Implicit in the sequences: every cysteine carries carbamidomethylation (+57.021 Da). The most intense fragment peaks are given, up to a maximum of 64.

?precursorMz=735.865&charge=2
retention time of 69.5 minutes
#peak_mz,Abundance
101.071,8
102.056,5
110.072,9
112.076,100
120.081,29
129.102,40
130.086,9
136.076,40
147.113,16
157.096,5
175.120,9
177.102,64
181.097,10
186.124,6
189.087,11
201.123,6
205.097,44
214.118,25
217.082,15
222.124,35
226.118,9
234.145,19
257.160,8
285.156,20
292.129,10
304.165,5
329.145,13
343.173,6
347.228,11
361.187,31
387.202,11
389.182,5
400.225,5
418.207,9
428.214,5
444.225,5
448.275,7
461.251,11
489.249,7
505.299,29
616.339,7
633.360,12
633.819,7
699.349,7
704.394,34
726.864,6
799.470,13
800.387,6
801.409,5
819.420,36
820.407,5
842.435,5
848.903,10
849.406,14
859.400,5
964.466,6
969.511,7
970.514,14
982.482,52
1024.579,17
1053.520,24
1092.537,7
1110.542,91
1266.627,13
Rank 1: GFK(+27.99)GAYDAQGTLSK
Est. probability: 90%
Modified residues: formylation on K3 | Chemical formula: C65H99N17O22 | Calculated mass: 1469.7151 Da | Intensity explained: 67% | Cleavages seen: 12 of 13 | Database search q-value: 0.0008
Fragment annotation: Q immonium at 101.071, F immonium at 120.081, y1-18 at 129.102, y1-17 at 130.086, Y immonium at 136.076, y1 at 147.113, a2 at 177.102, int. K(+27.99)G-28 at 186.124, int. LS at 201.123, b2 at 205.097, int. K(+27.99)G at 214.118, y2 at 234.145, int. K(+27.99)GA at 285.156, int. GAY at 292.129, int. FK(+27.99) at 304.165, b3-18 at 343.173, y3 at 347.228, b3 at 361.187, b4 at 418.207, y4 at 448.275, a5 at 461.251, b5 at 489.249, y5 at 505.299, y6 at 633.360, y12^2 at 633.819, y7 at 704.394, precursor-18^2 at 726.864, y8-18 at 801.409, y8 at 819.420, y9-18 at 964.466, y9 at 982.482, y10 at 1053.520, y11-18 at 1092.537, y11 at 1110.542, y12 at 1266.627

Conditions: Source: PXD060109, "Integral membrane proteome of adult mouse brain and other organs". Species: Mus musculus. Experimental condition: genotype: wild type; material: forebrain; extract: integral membrane fraction (carbonate-extracted); time: adult. The protease used was trypsin.